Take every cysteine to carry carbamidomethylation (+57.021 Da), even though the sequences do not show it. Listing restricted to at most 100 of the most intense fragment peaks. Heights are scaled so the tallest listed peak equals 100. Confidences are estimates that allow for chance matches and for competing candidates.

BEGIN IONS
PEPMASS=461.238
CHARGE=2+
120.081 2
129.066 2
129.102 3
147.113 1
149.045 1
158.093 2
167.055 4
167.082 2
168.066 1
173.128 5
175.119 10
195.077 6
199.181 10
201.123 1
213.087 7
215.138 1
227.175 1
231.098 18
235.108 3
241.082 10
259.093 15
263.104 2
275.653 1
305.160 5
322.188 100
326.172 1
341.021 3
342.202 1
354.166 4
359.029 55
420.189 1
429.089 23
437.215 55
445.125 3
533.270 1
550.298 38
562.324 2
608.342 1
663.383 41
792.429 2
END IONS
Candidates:
- EELIDFR, 99%
Chemical formula: C41H64N10O14 | Share of listed intensity explained: 72% | Cleavages seen: 6 of 6 | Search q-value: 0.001 | Residues whose order the peaks leave open: none
Fragment assignments:
m/z 120.081: imm F
m/z 158.093: y1-NH3
m/z 175.119: y1
m/z 199.181: internal LI-CO
m/z 227.175: internal LI
m/z 231.098: a2
m/z 235.108: internal DF-CO
m/z 241.082: b2-H2O
m/z 259.093: b2
m/z 263.104: internal DF
m/z 275.653: y4++
m/z 305.160: y2-NH3
m/z 322.188: y2
m/z 342.202: internal LID
m/z 354.166: b3-H2O
m/z 420.189: y3-NH3
m/z 437.215: y3
m/z 533.270: y4-NH3
m/z 550.298: y4
m/z 663.383: y5
m/z 792.429: y6

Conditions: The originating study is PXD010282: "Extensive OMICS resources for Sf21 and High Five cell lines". The study covers Spodoptera frugiperda and Trichoplusia ni. Sample details: strain: High Five; material: cells; extract: tryptic peptides, high pH reversed-phase prefractionated; method: MaxQuant Andromeda peak list, HCD FTMS. The proteins had been digested by trypsin. Fragments with a clear isotope pattern were recalculated as singly charged ions.